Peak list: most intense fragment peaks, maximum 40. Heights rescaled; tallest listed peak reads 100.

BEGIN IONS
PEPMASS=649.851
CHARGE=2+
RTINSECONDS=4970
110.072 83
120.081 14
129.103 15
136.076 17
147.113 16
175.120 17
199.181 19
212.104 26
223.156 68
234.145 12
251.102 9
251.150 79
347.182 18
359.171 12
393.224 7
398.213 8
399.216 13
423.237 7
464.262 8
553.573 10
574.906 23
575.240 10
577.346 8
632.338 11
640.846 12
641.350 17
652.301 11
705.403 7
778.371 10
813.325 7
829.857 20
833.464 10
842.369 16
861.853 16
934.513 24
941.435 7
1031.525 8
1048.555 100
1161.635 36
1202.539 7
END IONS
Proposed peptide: HLNTQQLAAFR (near certain, 99%)
Molecular formula: C57H91N19O16; Calculated monoisotopic mass: 1297.6891 Da; Explained intensity: 63%; Bonds covered: 9 of 10; Measured neutral mass: 1297.687 Da
Fragment ions: 175.120: y1; 393.224: y3; 464.262: y4; 577.346: y5; 705.403: y6; 833.464: y7; 934.513: y8; 1048.555: y9; 1161.635: y10; 251.150: b2; 1031.525: y9-NH3; 347.182: b3-H2O; 223.156: a2; 640.846: p-H2O++; 110.072: imm H; 120.081: imm F; 641.350: p-H2O++ M+1

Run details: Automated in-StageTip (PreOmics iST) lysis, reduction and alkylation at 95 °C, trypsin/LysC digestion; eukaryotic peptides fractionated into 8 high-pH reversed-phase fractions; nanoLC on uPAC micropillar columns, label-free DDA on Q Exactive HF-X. The peptides result from digestion with trypsin. MS/MS fragmentation: HCD.